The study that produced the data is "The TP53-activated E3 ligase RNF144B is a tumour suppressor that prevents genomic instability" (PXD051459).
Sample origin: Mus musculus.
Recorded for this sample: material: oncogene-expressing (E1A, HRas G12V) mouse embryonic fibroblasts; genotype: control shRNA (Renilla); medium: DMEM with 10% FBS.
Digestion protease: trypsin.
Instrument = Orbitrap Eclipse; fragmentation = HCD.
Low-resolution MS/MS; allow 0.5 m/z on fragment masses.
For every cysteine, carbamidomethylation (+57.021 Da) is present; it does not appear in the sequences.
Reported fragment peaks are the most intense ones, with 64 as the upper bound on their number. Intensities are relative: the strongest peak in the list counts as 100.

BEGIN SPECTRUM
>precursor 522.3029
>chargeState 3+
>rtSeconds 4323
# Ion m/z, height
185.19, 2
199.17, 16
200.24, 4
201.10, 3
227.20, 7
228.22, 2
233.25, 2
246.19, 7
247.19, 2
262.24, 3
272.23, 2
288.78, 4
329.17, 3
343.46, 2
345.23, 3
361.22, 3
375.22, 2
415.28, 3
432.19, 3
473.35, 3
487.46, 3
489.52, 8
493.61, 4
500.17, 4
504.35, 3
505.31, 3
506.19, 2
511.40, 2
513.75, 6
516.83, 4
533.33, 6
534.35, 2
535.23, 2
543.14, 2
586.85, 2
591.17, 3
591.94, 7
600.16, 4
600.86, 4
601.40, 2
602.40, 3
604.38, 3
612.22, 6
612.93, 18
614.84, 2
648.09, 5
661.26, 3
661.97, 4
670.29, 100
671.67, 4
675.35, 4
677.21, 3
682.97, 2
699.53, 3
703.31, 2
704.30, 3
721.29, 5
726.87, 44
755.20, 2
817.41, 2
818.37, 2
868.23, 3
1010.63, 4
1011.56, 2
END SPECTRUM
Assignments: y2 272.23, y4 500.17, y6 704.30, y7 817.41, y11(2+) 612.93, y12(2+) 670.29, y13(2+) 726.87, b2 227.20, b10(2+) 533.33, a2 199.17
Sequence: ILNGRPPLGFLN[+0.9840]PR, probability 0.70 / ILN[+0.9840]GRPPLGFLNPR, probability 0.10 / something else, probability 0.20
The doubt is over which residue is modified.
Neutral mass: 1563.887 Da